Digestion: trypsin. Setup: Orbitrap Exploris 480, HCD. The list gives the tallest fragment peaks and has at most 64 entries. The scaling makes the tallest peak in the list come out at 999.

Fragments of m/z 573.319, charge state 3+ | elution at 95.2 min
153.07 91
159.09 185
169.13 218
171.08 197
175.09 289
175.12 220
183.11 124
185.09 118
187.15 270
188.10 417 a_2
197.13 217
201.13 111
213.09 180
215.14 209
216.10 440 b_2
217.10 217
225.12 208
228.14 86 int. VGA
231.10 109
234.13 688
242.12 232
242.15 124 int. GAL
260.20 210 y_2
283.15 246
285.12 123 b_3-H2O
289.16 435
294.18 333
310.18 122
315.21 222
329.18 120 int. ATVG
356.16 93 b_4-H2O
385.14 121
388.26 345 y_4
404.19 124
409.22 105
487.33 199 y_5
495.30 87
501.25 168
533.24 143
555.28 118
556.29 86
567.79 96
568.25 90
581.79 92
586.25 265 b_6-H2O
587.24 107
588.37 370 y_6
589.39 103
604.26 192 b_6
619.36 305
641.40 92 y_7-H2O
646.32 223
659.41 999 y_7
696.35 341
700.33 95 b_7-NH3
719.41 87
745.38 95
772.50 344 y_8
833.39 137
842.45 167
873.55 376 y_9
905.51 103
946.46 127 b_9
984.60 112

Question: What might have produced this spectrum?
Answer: NTSATELQTIATVGALK
Estimated confidence: 0.99

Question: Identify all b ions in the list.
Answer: b2, b6 and b9.

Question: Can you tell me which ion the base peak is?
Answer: For m/z 659.41, the assignment is y_7: the last 7 residues (ATVGALK), charge 1+.

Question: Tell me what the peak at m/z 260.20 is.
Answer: m/z 260.20 corresponds to y_2, i.e. the last 2 residues (LK), charge 1+.